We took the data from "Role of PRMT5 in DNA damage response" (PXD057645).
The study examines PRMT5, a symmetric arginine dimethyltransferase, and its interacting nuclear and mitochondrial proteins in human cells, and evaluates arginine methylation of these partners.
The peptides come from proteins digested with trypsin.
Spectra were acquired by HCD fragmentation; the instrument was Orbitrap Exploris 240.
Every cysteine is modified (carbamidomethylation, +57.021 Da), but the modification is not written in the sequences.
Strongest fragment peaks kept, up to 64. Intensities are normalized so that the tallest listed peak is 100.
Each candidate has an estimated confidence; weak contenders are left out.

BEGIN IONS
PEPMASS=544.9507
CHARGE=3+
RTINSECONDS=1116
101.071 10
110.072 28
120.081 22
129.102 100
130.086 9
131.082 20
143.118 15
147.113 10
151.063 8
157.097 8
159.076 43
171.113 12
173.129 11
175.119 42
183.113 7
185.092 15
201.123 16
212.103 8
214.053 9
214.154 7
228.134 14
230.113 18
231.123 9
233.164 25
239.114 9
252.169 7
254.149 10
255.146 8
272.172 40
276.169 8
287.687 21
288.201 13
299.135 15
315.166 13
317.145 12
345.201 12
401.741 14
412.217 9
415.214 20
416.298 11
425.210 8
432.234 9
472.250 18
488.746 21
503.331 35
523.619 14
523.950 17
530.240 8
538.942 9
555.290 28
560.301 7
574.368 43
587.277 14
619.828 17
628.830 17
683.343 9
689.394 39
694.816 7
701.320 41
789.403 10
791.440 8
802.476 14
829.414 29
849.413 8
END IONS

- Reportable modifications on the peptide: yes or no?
  Yes. On the peptide: oxidation on M2.

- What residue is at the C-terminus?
  Arginine, symbol R.

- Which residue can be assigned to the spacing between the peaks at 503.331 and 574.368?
  The spacing comes out at 71.037. That corresponds to alanine (A), residue mass 71.037.

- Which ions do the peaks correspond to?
  m/z 110.072: H immonium
m/z 175.119: y1
m/z 185.092: b2-CH4SO
m/z 252.169: y4²⁺
m/z 287.687: y5²⁺
m/z 288.201: y2
m/z 345.201: y6²⁺
m/z 401.741: y7²⁺
m/z 416.298: y3
m/z 503.331: y4
m/z 523.619: prec-CH4SO³⁺
m/z 523.950: prec-CH4SO³⁺+i
m/z 530.240: b9²⁺
m/z 538.942: prec-H2O³⁺
m/z 560.301: y10²⁺
m/z 574.368: y5
m/z 619.828: y11-H2O²⁺
m/z 628.830: y11²⁺
m/z 689.394: y6
m/z 802.476: y7

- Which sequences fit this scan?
  TM[Oxidation]KHTTDLDASKIR, 99%

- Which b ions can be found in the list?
  b9.

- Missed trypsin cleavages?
  2, after K3 and K12.